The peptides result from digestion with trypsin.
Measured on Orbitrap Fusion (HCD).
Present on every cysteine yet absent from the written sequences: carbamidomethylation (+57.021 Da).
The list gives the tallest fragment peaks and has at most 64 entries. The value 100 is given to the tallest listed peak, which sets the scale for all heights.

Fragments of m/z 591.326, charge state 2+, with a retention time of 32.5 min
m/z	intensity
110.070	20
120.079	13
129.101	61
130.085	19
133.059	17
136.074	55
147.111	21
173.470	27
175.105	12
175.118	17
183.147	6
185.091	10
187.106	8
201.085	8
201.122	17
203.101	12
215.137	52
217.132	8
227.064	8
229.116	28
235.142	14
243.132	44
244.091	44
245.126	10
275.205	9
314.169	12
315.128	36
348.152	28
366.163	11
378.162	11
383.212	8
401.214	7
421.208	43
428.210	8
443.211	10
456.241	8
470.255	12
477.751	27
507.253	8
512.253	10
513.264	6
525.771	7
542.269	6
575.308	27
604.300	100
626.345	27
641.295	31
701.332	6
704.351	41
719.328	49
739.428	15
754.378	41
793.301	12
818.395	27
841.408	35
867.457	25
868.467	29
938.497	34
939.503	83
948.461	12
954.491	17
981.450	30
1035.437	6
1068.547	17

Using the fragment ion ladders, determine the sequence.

Precursor: m/z 591.326; charge: 2+; neutral mass: 1180.637 Da.

y series from the C-terminal end, starting value H2O + H+ (19.018):
y1 147.111: +128.093 = K
y2 275.205: +128.094 = K
y? 626.345: +351.140 = a gap, not read here
y? 739.428: +113.083 = L/I
y? 868.467: +129.039 = E
y? 939.503: +71.036 = A
y? 1068.547: +129.044 = E
Taking the last y ion from MH+ leaves 113.10 = L/I

b-ion ladder, read starting at the N-terminus, from a single proton (1.007):
b2 243.132: +242.125 = tentatively E + L/I, or K + N, order unknown
b3 314.169: +71.037 = A
b4 443.211: +129.042 = E

Together the steps give LEAEL[351.140]KK, with each open stretch written as its mass. Each L may be isoleucine.

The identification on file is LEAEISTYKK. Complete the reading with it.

Gap 351.140 -> STY (351.143)
The peptide's calculated mass is 1180.634 Da.

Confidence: 0.99
Peaks accounted for:
y1-H2O	129.101
y1-NH3	130.085
imm. Y	136.074
y1	147.111
a2	215.137
b2	243.132
y2	275.205
b3	314.169
b4	443.211
y8++	470.255
y9-H2O++	525.771
y5	626.345
y6	739.428
y7	868.467
y8	939.503
y9	1068.547
Probable co-eluting peptide: DQALIEEHAR (2+, m/z 591.30): y1 175.118, b2 244.091, b3 315.128, y3 383.212, b4 428.210, y4 512.253, y5 641.295, y6 754.378, y7 867.457, y8 938.497